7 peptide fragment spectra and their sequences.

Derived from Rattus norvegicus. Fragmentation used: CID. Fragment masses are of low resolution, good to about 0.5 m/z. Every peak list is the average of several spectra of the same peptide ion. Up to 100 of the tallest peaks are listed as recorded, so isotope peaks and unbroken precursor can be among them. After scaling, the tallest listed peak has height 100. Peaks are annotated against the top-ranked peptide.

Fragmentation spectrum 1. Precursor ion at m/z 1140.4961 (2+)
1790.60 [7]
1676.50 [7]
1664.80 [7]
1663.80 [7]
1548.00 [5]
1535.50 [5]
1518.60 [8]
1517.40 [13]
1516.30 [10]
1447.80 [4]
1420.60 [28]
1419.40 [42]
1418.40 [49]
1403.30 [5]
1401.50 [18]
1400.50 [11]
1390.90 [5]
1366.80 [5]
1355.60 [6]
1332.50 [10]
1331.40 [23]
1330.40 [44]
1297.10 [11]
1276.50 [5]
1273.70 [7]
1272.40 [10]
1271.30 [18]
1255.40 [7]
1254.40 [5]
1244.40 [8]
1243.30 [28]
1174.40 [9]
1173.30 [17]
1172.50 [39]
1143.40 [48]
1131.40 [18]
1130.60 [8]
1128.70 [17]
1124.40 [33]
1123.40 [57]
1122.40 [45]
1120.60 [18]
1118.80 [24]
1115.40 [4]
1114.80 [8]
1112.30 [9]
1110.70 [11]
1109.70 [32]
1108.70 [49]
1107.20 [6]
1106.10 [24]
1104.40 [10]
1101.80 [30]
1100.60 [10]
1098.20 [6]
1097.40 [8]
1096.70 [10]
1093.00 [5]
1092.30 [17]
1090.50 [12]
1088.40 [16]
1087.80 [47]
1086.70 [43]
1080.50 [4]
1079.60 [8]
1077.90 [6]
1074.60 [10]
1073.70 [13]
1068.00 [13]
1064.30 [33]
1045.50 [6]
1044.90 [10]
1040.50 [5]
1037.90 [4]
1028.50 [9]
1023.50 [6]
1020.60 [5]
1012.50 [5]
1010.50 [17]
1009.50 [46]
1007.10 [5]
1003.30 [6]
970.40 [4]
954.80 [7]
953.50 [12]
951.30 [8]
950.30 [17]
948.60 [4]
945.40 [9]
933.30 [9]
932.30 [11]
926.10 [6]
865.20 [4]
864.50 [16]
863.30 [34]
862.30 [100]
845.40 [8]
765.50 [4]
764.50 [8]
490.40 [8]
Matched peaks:
490.40,y4+
862.30,y7+
1009.50,y8+
1172.50,y9+
1243.30,y10+
1330.40,y11+
1516.30,y12+
953.50,y16++
950.30,b9+
1271.30,b12+
1418.40,b13+
1790.60,b16+
932.30,b9-H2O+
1090.50,b11-H2O+
1254.40,b12-NH3+
1400.50,b13-H2O+
1401.50,b13-NH3+
1131.40,p-H2O++
863.30,y7+ isotope
951.30,b9+ isotope
1010.50,y8+ isotope
1173.30,y9+ isotope
1244.40,y10+ isotope
1272.40,b12+ isotope
1331.40,y11+ isotope
1419.40,b13+ isotope
Proposed sequence: AGFVGGQFWSAYM(+15.99)PC(+57.02)DTQNK (confident)
Chemical formula: C101H142N26O31S2 | Matched intensity: 39% | Source protein: Dipeptidase 1 (Dpep1, P31430)

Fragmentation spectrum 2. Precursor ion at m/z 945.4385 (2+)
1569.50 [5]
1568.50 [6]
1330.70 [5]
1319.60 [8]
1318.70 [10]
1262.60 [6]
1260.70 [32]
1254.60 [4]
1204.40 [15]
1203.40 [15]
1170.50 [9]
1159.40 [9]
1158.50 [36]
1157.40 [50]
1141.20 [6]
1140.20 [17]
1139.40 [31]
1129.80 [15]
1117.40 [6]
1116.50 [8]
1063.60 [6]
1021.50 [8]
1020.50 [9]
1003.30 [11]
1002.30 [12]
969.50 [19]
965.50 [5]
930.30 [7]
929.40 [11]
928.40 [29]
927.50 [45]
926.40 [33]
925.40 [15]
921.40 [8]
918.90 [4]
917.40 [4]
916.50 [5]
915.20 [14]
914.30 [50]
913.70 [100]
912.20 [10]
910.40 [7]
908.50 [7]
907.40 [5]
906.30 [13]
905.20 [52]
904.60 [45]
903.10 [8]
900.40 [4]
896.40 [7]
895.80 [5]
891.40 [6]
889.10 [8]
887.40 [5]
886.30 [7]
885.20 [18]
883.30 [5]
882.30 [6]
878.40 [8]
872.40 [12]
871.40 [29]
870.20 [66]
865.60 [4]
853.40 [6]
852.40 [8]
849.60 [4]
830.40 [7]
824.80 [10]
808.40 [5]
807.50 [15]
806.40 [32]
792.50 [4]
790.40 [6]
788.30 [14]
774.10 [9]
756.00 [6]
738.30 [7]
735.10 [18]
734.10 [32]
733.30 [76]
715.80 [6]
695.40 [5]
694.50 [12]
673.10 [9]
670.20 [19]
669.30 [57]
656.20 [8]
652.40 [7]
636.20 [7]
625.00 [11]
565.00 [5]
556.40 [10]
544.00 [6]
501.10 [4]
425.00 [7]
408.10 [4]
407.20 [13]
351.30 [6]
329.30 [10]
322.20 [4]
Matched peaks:
322.20,y2+
565.00,y4+
636.20,y5+
733.30,y6+
870.20,y7+
969.50,y8+
1116.50,y9+
1203.40,y10+
1318.70,y11+
921.40,b8+
1020.50,b9+
1157.40,b10+
1254.60,b11+
1568.50,b14+
852.40,y7-H2O+
669.30,b6-H2O+
1002.30,b9-H2O+
1139.40,b10-H2O+
774.10,b7+ or y13++
670.20,b6-H2O+ isotope
1117.40,y9+ isotope
1158.50,b10+ isotope
1319.60,y11+ isotope
1569.50,b14+ isotope
Proposed sequence: EITVEDSFVHPANEM(+15.99)R (confident)
Chemical formula: C80H124N22O29S | Matched intensity: 32% | Source protein: Leucine-rich repeat-containing protein 7 (Lrrc7, P70587)

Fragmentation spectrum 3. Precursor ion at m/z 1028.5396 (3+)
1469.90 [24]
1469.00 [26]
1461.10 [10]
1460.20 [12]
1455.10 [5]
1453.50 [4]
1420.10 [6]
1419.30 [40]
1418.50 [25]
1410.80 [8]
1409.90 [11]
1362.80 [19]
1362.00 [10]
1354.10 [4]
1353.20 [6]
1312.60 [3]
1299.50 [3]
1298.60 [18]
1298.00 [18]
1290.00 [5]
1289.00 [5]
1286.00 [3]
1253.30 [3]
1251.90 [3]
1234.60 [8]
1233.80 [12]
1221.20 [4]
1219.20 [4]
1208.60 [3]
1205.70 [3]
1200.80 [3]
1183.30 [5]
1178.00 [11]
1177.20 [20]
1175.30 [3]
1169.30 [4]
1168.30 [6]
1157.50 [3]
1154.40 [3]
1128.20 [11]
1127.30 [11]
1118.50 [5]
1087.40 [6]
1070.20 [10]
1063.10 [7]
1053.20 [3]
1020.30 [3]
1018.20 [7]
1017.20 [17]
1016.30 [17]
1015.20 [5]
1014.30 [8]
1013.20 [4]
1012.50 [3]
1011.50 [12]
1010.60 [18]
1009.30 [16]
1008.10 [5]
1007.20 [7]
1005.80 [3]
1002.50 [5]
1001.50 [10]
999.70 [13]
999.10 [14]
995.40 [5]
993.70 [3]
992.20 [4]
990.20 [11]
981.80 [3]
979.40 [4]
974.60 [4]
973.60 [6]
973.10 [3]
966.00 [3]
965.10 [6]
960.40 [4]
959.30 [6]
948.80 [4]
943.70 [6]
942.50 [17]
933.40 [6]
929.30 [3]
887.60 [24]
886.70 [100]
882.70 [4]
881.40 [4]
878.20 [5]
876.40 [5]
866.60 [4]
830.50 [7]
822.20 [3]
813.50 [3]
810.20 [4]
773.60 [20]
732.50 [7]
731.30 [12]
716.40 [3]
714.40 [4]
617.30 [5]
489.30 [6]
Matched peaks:
489.30,y4+
617.30,y5+
731.30,y6+
830.50,y7+
1200.80,y10+
999.10,b18++
1177.20,b21++
1298.00,b23++
1362.00,b24++
990.20,b18-H2O++
1409.90,b25-H2O++
1460.20,b26-H2O++
942.50,b17++ or y8-NH3+
1418.50,y25-H2O++ or b25++
1469.00,y26-H2O++ or b26++
Proposed sequence: ETM(+15.99)SVSLTQTVAHLQQLLQEVNQQLTK (confident)
Chemical formula: C131H223N37O46S | Matched intensity: 22%

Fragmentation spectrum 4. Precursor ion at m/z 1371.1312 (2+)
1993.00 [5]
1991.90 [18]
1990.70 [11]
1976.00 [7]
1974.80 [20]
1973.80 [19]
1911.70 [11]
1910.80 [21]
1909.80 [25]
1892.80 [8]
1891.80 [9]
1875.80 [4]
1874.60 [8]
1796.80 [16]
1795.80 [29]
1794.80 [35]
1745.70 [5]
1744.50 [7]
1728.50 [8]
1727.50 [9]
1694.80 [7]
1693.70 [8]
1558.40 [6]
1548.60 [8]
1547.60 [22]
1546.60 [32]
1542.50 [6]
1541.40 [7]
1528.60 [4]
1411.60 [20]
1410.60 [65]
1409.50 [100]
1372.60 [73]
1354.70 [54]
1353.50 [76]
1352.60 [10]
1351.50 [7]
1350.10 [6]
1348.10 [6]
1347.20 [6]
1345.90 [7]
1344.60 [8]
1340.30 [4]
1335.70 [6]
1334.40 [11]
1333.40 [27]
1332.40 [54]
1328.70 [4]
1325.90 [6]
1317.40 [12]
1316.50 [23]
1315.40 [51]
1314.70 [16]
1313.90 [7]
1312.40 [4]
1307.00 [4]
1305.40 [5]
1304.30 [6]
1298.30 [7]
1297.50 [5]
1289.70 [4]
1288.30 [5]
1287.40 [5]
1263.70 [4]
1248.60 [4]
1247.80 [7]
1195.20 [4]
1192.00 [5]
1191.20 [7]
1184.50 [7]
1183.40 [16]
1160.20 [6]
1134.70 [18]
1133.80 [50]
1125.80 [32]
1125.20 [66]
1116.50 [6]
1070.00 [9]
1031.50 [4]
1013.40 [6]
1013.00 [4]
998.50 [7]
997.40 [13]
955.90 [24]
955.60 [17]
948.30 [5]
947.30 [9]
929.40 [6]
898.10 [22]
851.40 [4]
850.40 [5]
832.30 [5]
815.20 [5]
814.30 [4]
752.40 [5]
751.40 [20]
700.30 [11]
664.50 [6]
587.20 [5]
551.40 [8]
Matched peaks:
751.40,y6+
850.40,y7+
997.40,y8+
1183.40,y9+
1312.40,y10+
1409.50,y11+
1546.60,y12+
1693.70,y13+
1794.80,y14+
898.10,y14++
1909.80,y15+
955.60,y15++
1013.00,y16++
1133.80,y18++
947.30,b8+
1332.40,b11+
1558.40,b13+
1744.50,b14+
1990.70,b16+
1528.60,y12-H2O+
587.20,b5-NH3+
700.30,b6-NH3+
814.30,b7-H2O+
815.20,b7-NH3+
929.40,b8-H2O+
1315.40,b11-NH3+
1727.50,b14-NH3+
1874.60,b15-NH3+
1973.80,b16-NH3+
1891.80,y15-H2O+ or b15+
752.40,y6+ isotope
948.30,b8+ isotope
998.50,y8+ isotope
1184.50,y9+ isotope
1316.50,b11-NH3+ isotope
1333.40,b11+ isotope
1410.60,y11+ isotope
1547.60,y12+ isotope
1694.80,y13+ isotope
1728.50,b14-NH3+ isotope
1745.70,b14+ isotope
1795.80,y14+ isotope
1910.80,y15+ isotope
1974.80,b16-NH3+ isotope
Proposed sequence: C(+57.02)SLDQLDDTFHPEWFVSLFEQK (confident)
Chemical formula: C125H177N29O39S | Matched intensity: 54%

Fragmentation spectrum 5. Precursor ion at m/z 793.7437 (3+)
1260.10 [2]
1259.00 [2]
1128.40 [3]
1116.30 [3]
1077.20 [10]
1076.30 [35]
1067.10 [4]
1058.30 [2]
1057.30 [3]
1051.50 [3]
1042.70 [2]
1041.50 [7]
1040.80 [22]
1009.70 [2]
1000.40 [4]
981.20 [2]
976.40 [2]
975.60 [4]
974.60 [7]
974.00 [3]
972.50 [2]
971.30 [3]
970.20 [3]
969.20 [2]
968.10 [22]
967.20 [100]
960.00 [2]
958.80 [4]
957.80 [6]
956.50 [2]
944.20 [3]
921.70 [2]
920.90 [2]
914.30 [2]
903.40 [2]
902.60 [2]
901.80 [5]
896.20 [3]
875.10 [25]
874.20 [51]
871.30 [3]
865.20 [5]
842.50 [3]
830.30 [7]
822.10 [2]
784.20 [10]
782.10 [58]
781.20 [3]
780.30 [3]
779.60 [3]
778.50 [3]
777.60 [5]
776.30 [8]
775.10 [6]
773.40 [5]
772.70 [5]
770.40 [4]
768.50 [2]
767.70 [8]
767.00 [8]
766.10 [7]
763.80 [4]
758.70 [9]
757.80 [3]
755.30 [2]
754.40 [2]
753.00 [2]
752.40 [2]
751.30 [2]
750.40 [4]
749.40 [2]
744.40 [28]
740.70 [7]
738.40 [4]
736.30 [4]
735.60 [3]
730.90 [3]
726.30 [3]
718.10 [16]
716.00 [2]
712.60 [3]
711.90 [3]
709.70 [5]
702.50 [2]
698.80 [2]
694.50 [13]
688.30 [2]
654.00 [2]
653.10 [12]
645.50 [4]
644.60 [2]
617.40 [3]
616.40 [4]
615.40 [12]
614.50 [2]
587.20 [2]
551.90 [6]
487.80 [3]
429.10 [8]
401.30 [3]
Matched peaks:
974.60,y9+
653.10,y12++
874.20,y16++
967.20,y17++
1040.80,y18++
1076.30,y19++
718.10,y19+++
615.40,b5-H2O+
694.50,b12-H2O++ or y18+++
616.40,b5-H2O+ isotope
975.60,y9+ isotope
Proposed sequence: EVAFWSELLAMKPLHAGHTEL (confident)
Chemical formula: C110H167N27O30S | Matched intensity: 39% | Source protein: Carboxylesterase 1E (Ces1e, Q63108)

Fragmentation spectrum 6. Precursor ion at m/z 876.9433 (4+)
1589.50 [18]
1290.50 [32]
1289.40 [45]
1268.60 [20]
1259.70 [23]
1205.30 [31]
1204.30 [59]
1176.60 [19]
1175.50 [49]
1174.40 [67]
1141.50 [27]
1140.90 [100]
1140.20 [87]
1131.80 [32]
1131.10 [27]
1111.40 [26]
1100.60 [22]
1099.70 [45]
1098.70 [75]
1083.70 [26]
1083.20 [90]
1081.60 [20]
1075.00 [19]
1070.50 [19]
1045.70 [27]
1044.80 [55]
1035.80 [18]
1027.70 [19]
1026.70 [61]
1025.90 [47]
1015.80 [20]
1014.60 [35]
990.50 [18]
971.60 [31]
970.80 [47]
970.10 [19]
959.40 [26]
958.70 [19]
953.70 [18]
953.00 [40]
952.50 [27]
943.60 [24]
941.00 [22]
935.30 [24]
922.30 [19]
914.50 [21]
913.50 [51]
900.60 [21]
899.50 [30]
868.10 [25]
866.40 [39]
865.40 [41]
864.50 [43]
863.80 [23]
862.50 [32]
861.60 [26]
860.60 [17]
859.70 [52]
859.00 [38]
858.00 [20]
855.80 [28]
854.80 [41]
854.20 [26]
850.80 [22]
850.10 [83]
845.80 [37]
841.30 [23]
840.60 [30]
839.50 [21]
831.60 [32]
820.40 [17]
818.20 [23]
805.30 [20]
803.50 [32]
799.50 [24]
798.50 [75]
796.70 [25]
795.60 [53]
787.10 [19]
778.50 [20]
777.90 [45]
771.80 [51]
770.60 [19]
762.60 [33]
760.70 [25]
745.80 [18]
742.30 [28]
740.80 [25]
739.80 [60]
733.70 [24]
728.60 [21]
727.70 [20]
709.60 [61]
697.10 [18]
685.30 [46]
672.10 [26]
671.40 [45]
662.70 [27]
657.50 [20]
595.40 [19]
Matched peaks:
595.40,y4+
742.30,y5+
913.50,y7+
1014.60,y8+
1174.40,y9+
1289.40,y10+
1589.50,y13+
1025.90,y16++
1140.20,y18++
1204.30,y19++
941.00,y23+++
685.30,b7+
798.50,b8+
899.50,b9+
1098.70,b11+
671.40,b13++
958.70,b17++
1044.80,b19++
777.90,b21+++
1081.60,b11-NH3+
952.50,y15++ or b10-H2O+
799.50,b8+ isotope
900.60,b9+ isotope
914.50,y7+ isotope
1099.70,b11+ isotope
1175.50,y9+ isotope
1290.50,y10+ isotope
Proposed sequence: AARVSTVLTAQKDLFWKGDKDC(+57.02)TGNFC(+57.02)LFR (confident)
Chemical formula: C155H242N44O45S2 | Matched intensity: 33% | Source protein: Serotransferrin (Tf, P12346)

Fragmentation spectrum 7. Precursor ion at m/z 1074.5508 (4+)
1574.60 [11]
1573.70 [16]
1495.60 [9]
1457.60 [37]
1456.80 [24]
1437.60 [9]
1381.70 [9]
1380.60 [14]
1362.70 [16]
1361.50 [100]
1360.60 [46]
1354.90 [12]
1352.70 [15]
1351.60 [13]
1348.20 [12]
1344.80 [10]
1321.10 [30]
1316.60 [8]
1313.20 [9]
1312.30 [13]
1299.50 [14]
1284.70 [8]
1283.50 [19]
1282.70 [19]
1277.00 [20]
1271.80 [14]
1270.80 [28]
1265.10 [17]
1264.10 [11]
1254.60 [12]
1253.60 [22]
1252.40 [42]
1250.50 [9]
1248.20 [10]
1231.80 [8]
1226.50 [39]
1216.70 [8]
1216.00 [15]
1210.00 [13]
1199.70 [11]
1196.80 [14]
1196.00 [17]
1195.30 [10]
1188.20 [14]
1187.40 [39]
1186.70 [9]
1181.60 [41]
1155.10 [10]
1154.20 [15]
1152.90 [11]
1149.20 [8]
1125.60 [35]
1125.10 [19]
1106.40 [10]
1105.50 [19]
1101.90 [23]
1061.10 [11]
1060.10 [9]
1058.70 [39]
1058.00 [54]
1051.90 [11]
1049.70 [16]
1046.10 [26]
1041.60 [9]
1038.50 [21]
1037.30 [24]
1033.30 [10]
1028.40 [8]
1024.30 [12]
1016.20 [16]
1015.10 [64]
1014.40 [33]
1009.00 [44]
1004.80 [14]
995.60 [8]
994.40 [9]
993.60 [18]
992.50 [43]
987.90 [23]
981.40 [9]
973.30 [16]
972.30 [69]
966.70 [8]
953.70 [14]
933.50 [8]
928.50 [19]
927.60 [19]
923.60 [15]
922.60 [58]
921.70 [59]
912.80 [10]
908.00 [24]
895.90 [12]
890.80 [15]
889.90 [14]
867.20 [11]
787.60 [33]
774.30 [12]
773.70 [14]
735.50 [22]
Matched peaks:
921.70,y9+
992.50,y10+
1105.50,y11+
1252.40,y12+
1380.60,y13+
1495.60,y14+
1226.50,y23++
1312.30,y25++
1360.60,y26++
1014.40,b9+
1015.10,b28+++
1125.60,b31+++
1216.70,b34+++
993.60,y10+ isotope
1106.40,y11+ isotope
1253.60,y12+ isotope
1381.70,y13+ isotope
Proposed sequence: FLSHCLLVTLACHHPGDFTPAMHASLDKFLASVSTVLTSK (confident)
Chemical formula: C194H304N50O54S3 | Matched intensity: 24% | Source protein: Hemoglobin subunit alpha-1/2 (Hba1, P01946)